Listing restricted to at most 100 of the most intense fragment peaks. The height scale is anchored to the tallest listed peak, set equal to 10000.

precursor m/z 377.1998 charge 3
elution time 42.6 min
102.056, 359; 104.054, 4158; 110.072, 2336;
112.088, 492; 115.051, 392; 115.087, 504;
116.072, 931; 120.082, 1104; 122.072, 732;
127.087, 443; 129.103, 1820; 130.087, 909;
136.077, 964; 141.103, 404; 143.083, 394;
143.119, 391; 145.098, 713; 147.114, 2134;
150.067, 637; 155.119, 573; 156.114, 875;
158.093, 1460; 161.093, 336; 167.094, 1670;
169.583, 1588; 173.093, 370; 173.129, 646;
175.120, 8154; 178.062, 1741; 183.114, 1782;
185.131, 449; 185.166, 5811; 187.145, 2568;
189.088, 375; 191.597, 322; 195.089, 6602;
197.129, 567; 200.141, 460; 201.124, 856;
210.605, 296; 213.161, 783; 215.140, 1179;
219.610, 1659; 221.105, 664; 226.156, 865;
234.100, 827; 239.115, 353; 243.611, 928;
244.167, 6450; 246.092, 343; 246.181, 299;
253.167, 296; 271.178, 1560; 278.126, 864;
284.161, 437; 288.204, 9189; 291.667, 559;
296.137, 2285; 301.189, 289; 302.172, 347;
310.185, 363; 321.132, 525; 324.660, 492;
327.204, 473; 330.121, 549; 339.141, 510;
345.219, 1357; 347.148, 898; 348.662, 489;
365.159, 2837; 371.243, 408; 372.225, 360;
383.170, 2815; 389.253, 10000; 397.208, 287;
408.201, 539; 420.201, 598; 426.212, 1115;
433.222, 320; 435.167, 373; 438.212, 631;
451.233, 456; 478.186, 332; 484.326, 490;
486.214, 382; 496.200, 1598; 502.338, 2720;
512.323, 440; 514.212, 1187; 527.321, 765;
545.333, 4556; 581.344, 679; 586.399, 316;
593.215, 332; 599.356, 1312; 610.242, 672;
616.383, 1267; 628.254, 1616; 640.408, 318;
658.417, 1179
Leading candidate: GHTSMNLTLR (very strong)
Molecular formula: C46H80N16O15S
Explained intensity: 54%
From protein: Isocitrate dehydrogenase [NAD] subunit 2, mitochondrial (IDH2, A0A1D8PGS5)
Position in protein: 111-120
Taxon: Candida albicans
Neutral mass: 1128.578 Da
Fragment assignments: 104.054 (Imm-M) | 110.072 (Imm-H) | 112.088 (Imm-R-NH3) | 158.093 (y1-NH3) | 161.093 (TS-CO internal) | 167.094 (a2) | 175.120 (y1) | 187.145 (LT-CO internal) | 189.088 (TS internal) | 195.089 (b2) | 197.129 (LT-H2O internal) | 215.140 (LT internal) | 221.105 (HT-H2O internal) | 239.115 (HT internal) | 246.092 (MN internal) | 271.178 (y2-NH3) | 278.126 (b3-H2O) | 288.204 (y2) | 296.137 (b3) | 365.159 (b4-H2O) | 371.243 (y3-H2O) | 372.225 (y3-NH3) | 383.170 (b4) | 389.253 (y3) | 484.326 (y4-H2O) | 486.214 (a5) | 496.200 (b5-H2O) | 502.338 (y4) | 514.212 (b5) | 599.356 (y5-NH3) | 610.242 (b6-H2O) | 616.383 (y5) | 628.254 (b6)

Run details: Biological source: Candida albicans. The sample was digested using trypsin. Mass spectrometer: LTQ Orbitrap Elite. Fragmentation method: HCD.